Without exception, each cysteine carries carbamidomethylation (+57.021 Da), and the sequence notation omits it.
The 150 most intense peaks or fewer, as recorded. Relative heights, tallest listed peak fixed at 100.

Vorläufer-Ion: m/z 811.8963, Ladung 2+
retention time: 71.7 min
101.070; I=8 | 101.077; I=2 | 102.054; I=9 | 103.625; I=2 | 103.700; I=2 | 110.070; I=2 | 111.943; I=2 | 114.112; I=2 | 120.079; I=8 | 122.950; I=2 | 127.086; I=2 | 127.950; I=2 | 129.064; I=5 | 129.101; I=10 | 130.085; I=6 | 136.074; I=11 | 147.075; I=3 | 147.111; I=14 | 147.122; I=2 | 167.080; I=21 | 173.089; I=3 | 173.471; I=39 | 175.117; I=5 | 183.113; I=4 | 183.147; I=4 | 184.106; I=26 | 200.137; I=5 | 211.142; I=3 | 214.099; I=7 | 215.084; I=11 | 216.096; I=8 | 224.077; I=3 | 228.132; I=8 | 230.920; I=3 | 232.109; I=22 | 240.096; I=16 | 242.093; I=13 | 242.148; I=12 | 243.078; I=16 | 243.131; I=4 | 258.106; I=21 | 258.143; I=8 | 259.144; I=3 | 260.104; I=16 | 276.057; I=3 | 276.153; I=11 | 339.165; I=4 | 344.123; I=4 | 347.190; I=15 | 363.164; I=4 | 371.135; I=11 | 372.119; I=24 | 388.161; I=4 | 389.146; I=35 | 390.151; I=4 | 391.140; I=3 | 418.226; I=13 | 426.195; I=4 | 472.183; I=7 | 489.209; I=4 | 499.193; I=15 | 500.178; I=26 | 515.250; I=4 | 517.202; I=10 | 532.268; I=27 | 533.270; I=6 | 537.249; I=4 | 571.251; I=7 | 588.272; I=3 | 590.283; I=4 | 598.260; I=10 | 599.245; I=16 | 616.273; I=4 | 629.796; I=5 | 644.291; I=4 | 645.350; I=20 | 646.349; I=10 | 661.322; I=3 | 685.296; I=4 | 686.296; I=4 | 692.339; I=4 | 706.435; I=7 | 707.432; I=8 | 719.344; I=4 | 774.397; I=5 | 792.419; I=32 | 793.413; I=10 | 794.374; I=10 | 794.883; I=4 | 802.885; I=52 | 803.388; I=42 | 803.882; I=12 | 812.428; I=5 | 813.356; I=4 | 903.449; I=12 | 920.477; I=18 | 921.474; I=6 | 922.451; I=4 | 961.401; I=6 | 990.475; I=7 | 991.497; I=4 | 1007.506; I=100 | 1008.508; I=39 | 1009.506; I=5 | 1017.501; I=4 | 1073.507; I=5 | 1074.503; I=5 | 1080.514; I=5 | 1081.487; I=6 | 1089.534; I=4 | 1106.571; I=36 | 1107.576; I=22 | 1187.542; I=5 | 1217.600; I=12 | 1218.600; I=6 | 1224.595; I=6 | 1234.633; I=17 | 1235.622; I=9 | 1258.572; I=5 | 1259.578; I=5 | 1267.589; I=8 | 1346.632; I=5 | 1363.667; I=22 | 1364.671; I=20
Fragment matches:
y1 +K 147.111
y2 +E 276.153
y3 +A 347.190
y4 +A 418.226
y5 +N 532.268
y6 +L 645.350
y7 +F 792.419
y8 +Q 920.477
y9 +S 1007.506
y10 +V 1106.571
y11 +Q 1234.633
y12 +E 1363.667
b2 +QM 260.104
b3 +E 389.146
b4 +Q 517.202
b5 +V 616.273
y1-H2O 129.101
y1-NH3 130.085
y2-H2O 258.143
y8-NH3 903.449
y9-NH3 990.475
y11-NH3 1217.600
b2-H2O 242.093
b2-NH3 243.078
b3-H2O 371.135
b3-NH3 372.119
b4-H2O 499.193
b4-NH3 500.178
b5-H2O 598.260
b5-NH3 599.245
b6-H2O 685.296
b8-NH3 961.401
b9-H2O 1073.507
b10-H2O 1187.542
b11-H2O 1258.572
a1 101.070
a2 232.109
a4 489.209
a5 588.272
precursor-H2O^2 802.885
int. QV-CO 200.137
int. SQ 216.096
int. QV 228.132
int. EQ-H2O 240.096
int. EQ 258.106
int. SQF 363.164
immonium E 102.054
immonium F 120.079
y2-H2O M+1 259.144
b3 M+1 390.151
y5 M+1 533.270
y6 M+1 646.349
precursor-H2O^2 M+1 803.388
precursor-H2O^2 M+2 803.882
y8 M+1 921.474
y9 M+1 1008.508
y9 M+2 1009.506
b9-H2O M+1 1074.503
y10 M+1 1107.576
y11-NH3 M+1 1218.600
b11-H2O M+1 1259.578
y12 M+1 1364.671
Assignment: QMEQVSQFLNAAEK (prob. 0.99)
Modifications: none; Calculated mass: 1621.7770 Da; Matched intensity: 72%; Observed mass: 1621.778 Da; Residues whose order the peaks leave open: Q1-M2

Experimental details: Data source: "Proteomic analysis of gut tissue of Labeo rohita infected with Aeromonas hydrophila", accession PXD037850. This one is from Labeo rohita. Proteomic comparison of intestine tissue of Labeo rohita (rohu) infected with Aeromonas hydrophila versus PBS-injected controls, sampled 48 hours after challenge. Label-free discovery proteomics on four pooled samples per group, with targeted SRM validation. Experimental condition: material: intestine tissue; treatment: vehicle (PBS injection); time: 48 hours post infection. Digest: trypsin. The instrument was Orbitrap Fusion, and the fragmentation method was HCD.